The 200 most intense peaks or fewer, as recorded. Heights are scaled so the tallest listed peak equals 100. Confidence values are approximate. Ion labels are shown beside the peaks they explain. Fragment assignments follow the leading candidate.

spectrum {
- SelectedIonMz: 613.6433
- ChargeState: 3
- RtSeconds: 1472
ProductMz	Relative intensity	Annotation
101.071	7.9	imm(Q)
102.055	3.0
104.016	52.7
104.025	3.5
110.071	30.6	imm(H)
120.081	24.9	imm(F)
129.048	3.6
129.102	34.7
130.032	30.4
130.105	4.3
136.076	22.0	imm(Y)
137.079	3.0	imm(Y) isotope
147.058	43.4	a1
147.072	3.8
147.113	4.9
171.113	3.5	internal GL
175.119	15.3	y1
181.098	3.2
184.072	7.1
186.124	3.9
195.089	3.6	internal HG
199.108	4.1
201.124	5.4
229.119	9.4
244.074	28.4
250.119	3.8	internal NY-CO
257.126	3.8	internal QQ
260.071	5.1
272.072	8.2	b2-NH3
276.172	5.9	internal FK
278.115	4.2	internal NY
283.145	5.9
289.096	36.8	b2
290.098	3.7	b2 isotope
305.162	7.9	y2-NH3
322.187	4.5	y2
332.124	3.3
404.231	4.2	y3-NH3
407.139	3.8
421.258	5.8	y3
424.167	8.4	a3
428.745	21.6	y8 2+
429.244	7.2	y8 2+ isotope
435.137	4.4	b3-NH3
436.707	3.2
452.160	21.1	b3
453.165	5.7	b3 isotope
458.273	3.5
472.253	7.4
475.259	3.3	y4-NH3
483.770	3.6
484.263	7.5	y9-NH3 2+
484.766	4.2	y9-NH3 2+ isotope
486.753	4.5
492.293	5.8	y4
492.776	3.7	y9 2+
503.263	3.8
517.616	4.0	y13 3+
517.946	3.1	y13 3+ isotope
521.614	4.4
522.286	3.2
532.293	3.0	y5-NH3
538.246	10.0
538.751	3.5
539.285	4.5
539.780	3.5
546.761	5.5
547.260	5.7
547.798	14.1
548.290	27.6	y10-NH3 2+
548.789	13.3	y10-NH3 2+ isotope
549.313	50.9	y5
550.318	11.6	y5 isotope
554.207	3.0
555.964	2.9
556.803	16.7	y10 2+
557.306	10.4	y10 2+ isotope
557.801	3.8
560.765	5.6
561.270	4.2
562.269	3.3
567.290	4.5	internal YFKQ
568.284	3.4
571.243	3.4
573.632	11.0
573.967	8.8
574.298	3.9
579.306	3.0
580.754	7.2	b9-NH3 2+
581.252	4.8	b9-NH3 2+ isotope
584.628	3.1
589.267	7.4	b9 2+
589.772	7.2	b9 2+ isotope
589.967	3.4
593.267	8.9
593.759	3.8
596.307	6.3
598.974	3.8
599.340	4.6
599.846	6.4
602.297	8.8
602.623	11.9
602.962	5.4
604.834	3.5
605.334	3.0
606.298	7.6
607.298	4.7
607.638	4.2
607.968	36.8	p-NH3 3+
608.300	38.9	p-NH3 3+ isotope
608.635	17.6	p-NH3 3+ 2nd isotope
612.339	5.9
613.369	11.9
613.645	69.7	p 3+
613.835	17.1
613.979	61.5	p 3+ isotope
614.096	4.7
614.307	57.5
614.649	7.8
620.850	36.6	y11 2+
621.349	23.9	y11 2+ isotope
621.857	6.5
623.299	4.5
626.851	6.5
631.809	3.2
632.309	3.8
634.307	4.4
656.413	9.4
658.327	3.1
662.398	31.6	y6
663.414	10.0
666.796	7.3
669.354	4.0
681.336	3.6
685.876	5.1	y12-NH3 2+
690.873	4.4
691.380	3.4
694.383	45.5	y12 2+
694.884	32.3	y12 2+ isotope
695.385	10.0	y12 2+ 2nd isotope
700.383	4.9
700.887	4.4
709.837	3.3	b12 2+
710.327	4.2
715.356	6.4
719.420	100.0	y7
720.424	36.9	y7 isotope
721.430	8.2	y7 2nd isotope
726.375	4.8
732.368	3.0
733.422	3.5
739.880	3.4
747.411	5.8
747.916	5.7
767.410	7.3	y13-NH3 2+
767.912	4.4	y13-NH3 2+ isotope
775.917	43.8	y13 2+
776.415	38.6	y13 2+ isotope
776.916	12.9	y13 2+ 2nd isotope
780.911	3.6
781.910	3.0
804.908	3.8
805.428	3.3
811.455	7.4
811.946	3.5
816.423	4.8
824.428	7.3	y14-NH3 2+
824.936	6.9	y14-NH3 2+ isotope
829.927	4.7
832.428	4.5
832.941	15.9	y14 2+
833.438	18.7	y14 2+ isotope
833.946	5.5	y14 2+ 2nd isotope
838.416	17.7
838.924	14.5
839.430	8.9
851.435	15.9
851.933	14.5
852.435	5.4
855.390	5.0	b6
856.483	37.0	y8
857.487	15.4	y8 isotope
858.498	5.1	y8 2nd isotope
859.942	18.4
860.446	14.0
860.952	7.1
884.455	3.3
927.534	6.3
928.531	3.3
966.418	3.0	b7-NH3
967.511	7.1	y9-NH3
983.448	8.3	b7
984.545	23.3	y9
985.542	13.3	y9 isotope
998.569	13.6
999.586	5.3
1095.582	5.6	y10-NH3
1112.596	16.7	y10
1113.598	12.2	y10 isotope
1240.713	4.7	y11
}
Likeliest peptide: C(pam)NYFKQQHGLGAVFR [90%]
Modified residues: propionamide on C1 | Elemental formula: C83H123N25O21S | Calculated monoisotopic mass: 1837.9046 Da | Precursor error: +1.9 ppm | From protein: Twitching motility protein (Amuc_0166, B2ULW6) | Protein's organism: Akkermansia muciniphila | Measured neutral mass: 1837.908 Da

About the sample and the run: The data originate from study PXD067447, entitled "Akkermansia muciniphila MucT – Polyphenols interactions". Source species: Akkermansia muciniphila ATCC BAA-835. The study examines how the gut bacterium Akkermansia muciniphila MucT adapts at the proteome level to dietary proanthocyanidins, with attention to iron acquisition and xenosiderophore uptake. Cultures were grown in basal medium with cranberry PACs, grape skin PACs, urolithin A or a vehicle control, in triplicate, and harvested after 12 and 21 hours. The sample: strain: MucT (ATCC BAA-835); material: cells; medium: basal medium; treatment: vehicle control; time: 12 h. The peptides come from proteins digested with trypsin. MS instrument: Orbitrap Exploris 480 | fragmentation: HCD.